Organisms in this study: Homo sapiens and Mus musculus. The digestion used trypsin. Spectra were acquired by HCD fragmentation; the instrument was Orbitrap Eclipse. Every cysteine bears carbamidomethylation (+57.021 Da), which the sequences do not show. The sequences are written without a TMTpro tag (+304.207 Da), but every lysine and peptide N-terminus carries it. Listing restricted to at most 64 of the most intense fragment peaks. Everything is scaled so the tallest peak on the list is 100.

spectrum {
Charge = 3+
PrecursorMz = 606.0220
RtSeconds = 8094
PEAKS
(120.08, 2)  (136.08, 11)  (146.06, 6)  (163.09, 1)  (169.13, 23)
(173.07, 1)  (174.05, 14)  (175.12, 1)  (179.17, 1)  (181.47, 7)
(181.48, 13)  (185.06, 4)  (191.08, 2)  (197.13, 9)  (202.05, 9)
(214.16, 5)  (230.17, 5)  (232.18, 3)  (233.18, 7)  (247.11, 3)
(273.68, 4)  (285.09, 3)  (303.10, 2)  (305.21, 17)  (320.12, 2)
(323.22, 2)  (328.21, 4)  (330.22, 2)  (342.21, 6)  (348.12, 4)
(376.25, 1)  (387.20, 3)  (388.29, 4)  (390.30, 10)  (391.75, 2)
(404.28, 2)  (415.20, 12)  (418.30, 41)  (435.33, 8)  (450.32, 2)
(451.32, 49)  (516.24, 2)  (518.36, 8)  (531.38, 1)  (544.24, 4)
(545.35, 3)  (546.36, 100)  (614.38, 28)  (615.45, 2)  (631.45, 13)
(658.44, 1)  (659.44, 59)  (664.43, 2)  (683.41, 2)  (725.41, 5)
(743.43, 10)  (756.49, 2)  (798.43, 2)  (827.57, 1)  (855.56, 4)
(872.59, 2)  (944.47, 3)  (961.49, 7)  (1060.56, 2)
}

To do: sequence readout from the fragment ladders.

The uncharged mass of the precursor at m/z 606.0220 (3+) is 1815.044 Da.

Starting from water plus a proton (19.018), the y series reads from the C-terminus:
y1 451.32: +432.30 = K(+304.21)
y2 614.38: +163.06 = Y
y3 743.43: +129.05 = E
y? 961.49: +218.06 = a gap that fits A + M(+15.99), or M + S (order open)
y? 1060.56: +99.07 = V
MH+ - last y ion: 755.49 = an unread stretch

The b ions, taken from the N-terminus, build up from a proton (1.007):
b1 418.30: +417.29 = L/I with the terminal +304.21
b2 546.36: +128.06 = Q
b3 659.44: +113.08 = L/I
b4 756.49: +97.05 = P
b5 855.56: +99.07 = V

These singly charged ions give only part of the sequence: LQLPV[gap 218.06]EYK. Read L as L or I.

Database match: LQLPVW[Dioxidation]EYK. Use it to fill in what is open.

The gap of 218.06 is W[Dioxidation], calculated 218.069.
Its calculated mass is 1815.043 Da, and the precursor gives 1815.044.

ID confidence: highly likely, 90%
Fragment annotation:
451.32  y1
614.38  y2
743.43  y3
961.49  y4
1060.56  y5
418.30  b1
546.36  b2
659.44  b3
756.49  b4
855.56  b5
725.41  y3-H2O
944.47  y4-NH3
390.30  a1
518.36  a2
631.45  a3
827.57  a5
169.13  int(PV-CO)
197.13  int(PV)
320.12  int(W[Dioxidation]E-CO)
348.12  int(W[Dioxidation]E)
415.20  int(PVW[Dioxidation])
544.24  int(PVW[Dioxidation]E)
136.08  imm. Y
305.21  whole tag